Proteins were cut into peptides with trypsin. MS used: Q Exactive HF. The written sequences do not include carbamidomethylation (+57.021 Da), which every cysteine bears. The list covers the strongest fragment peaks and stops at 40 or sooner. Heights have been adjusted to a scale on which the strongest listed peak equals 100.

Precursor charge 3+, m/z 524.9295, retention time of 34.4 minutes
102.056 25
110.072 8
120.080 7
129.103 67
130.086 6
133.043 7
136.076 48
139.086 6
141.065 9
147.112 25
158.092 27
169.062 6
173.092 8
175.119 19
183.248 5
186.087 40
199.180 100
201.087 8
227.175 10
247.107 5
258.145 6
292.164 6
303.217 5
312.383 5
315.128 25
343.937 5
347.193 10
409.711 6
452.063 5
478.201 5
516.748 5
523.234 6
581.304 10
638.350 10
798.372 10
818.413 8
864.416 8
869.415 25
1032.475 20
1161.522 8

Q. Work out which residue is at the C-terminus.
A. Lysine, K.

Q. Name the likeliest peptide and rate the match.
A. LINAEYACYKAEK [0.99]

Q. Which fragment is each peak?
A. 147.112 is y1; 347.193 is y3; 638.350 is y5; 798.372 is y6; 869.415 is y7; 1032.475 is y8; 516.748 is y8^2; 1161.522 is y9; 227.175 is b2; 129.103 is y1-H2O; 130.086 is y1-NH3; 258.145 is y2-H2O; 199.180 is a2; 158.092 is internal-NA-CO; 173.092 is internal-AE-CO; 186.087 is internal-NA; 201.087 is internal-AE; 292.164 is internal-YK; 315.128 is internal-NAE; 523.234 is internal-ACYK; 102.056 is Imm-E; 133.043 is Imm-C(cam); 136.076 is Imm-Y

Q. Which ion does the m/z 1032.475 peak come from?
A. m/z 1032.475, ion y8, the last 8 residues (YACYKAEK), charge 1+.

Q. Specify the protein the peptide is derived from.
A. Rap1 GTPase-activating protein 1 (RAP1GAP, P47736), residues 369 to 381.

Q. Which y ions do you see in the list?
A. y1, y3, y5, y6, y7, y8 and y9.